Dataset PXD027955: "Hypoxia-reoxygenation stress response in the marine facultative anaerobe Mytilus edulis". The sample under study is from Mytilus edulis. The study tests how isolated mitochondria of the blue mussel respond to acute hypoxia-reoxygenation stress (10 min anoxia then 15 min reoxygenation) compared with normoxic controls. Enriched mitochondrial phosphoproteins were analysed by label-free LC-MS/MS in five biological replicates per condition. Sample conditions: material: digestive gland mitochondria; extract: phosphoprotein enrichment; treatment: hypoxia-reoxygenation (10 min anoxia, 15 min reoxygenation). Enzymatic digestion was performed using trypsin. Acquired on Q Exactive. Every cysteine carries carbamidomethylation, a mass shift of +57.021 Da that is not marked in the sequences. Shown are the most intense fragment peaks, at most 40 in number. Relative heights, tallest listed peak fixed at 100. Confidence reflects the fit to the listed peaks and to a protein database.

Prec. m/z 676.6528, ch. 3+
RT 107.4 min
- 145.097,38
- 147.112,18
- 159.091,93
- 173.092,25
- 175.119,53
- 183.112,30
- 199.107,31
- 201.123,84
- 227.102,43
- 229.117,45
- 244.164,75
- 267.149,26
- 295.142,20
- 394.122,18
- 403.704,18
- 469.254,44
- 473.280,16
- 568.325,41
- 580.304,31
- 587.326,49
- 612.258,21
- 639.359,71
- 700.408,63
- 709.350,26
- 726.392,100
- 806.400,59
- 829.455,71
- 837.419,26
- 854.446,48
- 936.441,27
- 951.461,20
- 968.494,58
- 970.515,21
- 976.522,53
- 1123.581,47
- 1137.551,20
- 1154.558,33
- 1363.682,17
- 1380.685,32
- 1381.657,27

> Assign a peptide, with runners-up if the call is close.
TASDTTAPEWNQSAVFFR, near certain

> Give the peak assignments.
  145.097 a2+
  159.091 imm W
  173.092 b2+
  175.119 y1+
  199.107 internal-PE-CO
  227.102 internal-PE
  267.149 internal-FF-CO
  295.142 internal-FF
  469.254 y3+
  568.325 y4+
  639.359 y5+
  726.392 y6+
  837.419 y7-NH3+
  854.446 y7+
  951.461 y8-NH3+
  968.494 y8+
  1137.551 y9-NH3+
  1154.558 y9+